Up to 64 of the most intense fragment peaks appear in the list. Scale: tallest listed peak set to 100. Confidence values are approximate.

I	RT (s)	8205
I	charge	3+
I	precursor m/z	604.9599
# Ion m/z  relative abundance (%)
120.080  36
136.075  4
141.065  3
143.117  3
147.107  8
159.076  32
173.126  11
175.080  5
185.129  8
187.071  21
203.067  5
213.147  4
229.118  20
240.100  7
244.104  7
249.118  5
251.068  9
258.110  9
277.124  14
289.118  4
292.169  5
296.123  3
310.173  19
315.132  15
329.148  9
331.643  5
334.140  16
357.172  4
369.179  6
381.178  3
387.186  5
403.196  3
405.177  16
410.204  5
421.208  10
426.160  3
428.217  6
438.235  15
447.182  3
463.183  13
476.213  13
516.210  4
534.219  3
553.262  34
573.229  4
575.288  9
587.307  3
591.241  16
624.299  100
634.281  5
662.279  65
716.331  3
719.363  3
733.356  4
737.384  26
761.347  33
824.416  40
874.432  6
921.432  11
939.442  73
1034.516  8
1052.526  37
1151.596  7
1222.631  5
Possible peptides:
#1 DAFEQAVIDSLADQYK, almost certain
Theoretical neutral mass: 1811.8578 Da
Intensity explained: 85%
Bond coverage: 13 of 15
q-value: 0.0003
Species: Heligmosomoides polygyrus
Precursor neutral mass: 1811.858 Da
Order taken from the database: D1-A2, Y15-K16
What each peak is: 310.173 = y2, 438.235 = y3, 553.262 = y4, 624.299 = y5, 737.384 = y6, 824.416 = y7, 939.442 = y8, 1052.526 = y9, 1151.596 = y10, 1222.631 = y11, 187.071 = b2, 334.140 = b3, 463.183 = b4, 591.241 = b5, 662.279 = b6, 761.347 = b7, 874.432 = b8, 421.208 = y3-NH3, 921.432 = y8-H2O, 1034.516 = y9-H2O, 573.229 = b5-H2O, 159.076 = a2, 634.281 = a6, 733.356 = a7, 185.129 = int(LA), 203.067 = int(DS), 229.118 = int(ID), 240.100 = int(EQ-H2O), 258.110 = int(EQ), 315.132 = int(ADQ), 329.148 = int(EQA), 387.186 = int(DSLA), 405.177 = int(FEQ), 428.217 = int(EQAV), 476.213 = int(AFEQ), 120.080 = F immonium, 136.075 = Y immonium

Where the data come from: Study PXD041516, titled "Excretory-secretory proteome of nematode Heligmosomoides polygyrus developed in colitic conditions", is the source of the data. The sample was obtained from Heligmosomoides polygyrus bakeri. Cleaved with trypsin. MS/MS acquired on LTQ Orbitrap Elite.